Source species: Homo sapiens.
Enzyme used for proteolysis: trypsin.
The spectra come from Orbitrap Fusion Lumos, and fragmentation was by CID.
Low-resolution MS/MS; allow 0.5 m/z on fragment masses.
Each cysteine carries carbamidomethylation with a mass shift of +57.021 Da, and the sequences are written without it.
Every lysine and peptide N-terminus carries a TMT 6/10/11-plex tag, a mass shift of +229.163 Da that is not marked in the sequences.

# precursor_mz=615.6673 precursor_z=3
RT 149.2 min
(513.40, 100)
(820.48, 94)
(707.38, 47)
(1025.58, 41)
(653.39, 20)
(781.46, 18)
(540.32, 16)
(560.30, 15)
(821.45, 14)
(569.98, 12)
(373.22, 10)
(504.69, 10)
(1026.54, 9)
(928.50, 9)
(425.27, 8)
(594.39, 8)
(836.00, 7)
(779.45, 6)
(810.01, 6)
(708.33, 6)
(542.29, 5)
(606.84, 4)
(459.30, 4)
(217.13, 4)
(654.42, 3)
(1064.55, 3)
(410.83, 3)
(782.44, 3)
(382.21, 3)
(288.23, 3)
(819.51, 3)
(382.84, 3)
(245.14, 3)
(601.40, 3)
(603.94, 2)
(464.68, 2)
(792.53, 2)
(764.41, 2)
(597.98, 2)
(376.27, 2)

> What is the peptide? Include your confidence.
ENSFLPFQIDHIR 0.99

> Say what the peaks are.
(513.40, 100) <y8^2>
(820.48, 94) <b5>
(707.38, 47) <b4>
(1025.58, 41) <y8>
(653.39, 20) <y5>
(781.46, 18) <y6>
(540.32, 16) <y4>
(560.30, 15) <b3>
(821.45, 14) <b5 isotope>
(569.98, 12) <y9^2>
(373.22, 10) <unknown>
(504.69, 10) <y8-NH3^2 or y8-H2O^2>
(1026.54, 9) <y8 isotope>
(928.50, 9) <y7>
(425.27, 8) <y3>
(594.39, 8) <unknown>
(836.00, 7) <b12^2>
(779.45, 6) <b11^2>
(810.01, 6) <unknown>
(708.33, 6) <b4 isotope>
(542.29, 5) <b3-H2O>
(606.84, 4) <unknown>
(459.30, 4) <b6^2>
(217.13, 4) <unknown>
(654.42, 3) <y5 isotope>
(1064.55, 3) <b7>
(410.83, 3) <unknown>
(782.44, 3) <y6 isotope>
(382.21, 3) <y6-H2O^2>
(288.23, 3) <y2>
(819.51, 3) <unknown>
(382.84, 3) <unknown>
(245.14, 3) <unknown>
(601.40, 3) <unknown>
(603.94, 2) <unknown>
(464.68, 2) <y7^2>
(792.53, 2) <a5>
(764.41, 2) <y6-NH3>
(597.98, 2) <unknown>
(376.27, 2) <unknown>

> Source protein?
Dual specificity protein kinase CLK4 (CLK4, Q9HAZ1), residues 252 to 264.

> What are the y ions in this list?
y2, y3, y4, y5, y6, y7, y8 and y9.

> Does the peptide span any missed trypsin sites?
None.

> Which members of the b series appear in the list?
b3, b4, b5, b6, b7, b11 and b12.